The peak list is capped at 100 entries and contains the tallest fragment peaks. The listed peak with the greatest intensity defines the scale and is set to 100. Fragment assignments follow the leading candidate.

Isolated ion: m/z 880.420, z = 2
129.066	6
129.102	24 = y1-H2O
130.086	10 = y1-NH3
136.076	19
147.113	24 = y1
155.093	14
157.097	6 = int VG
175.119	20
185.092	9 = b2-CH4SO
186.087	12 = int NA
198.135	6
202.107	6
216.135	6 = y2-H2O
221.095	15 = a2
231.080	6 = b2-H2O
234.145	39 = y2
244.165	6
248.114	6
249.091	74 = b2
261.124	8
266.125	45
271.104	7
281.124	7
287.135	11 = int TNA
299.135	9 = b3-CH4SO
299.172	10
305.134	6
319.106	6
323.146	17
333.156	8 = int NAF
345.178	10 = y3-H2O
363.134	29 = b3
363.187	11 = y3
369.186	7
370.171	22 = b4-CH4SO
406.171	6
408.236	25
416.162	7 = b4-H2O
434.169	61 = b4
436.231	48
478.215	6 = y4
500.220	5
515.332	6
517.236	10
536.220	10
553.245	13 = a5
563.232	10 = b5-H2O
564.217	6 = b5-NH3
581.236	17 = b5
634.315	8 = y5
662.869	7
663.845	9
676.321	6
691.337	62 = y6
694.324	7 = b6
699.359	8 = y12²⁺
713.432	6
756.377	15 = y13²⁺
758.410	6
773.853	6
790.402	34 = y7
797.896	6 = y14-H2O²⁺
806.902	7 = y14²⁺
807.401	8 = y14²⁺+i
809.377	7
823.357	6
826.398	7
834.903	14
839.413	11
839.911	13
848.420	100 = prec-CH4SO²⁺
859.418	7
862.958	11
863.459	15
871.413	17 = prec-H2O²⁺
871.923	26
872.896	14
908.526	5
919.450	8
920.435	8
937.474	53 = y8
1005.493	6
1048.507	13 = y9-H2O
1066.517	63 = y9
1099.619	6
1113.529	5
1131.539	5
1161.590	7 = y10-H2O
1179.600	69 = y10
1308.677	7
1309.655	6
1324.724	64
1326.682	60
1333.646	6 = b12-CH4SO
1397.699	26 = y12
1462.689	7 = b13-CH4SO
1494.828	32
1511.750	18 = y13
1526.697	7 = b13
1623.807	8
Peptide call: M[Oxidation]TNAFLEFVGRDESK 0.99
PTMs: oxidation on M1 | Molecular formula: C76H118N20O26S | Theoretical neutral mass: 1758.8247 Da | Explained intensity: 58% | Bond coverage: 14 of 14

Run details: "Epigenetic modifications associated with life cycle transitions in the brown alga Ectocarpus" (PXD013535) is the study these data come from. Sample origin: Ectocarpus siliculosus. The sample: strain: Ec32; material: histones from isolated nuclei; extract: acid-extracted histones, SDS-PAGE gel band, protease digest. Digestion of the proteins employed trypsin. MS/MS on Q Exactive HF-X, fragmentation by HCD.